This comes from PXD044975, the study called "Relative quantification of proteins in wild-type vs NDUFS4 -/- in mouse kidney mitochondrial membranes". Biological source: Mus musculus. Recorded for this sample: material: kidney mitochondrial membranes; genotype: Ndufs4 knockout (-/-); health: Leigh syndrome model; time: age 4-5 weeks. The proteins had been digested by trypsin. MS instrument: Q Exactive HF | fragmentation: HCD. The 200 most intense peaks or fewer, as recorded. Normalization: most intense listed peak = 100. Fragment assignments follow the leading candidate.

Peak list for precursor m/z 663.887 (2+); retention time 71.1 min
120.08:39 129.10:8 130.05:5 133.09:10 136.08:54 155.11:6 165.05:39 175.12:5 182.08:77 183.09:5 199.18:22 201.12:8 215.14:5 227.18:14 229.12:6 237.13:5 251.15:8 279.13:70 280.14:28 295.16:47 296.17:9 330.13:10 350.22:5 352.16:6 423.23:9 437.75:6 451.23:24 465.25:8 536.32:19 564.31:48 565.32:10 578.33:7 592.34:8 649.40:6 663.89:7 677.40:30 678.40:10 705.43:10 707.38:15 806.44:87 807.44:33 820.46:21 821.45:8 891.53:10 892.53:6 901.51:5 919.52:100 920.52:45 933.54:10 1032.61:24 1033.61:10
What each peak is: y_1 +Y (182.08), y_2 +L (295.16), b_4 (465.25), b_5 +L (578.33), b_7 +LE (820.46), b_8 +V (919.52), b_9 +L (1032.61), b_8-H2O (901.51), a_8 (891.53), prec++ (663.89), imm(Y) (136.08), y_1 isotope (183.09), y_2 isotope (296.17), b_7 isotope (821.45), a_8 isotope (892.53), b_8 isotope (920.52), b_9 isotope (1033.61)
Hits:
1. VDIHLLEVLLY [98%]
PTMs: none | Molecular formula: C64H103N13O17 | Calculated mass: 1325.7595 Da | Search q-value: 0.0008 | Measured neutral mass: 1325.759 Da | Peptide ends: one end was not made by the enzyme | Order not shown by the fragments: V1-H4, L6-E7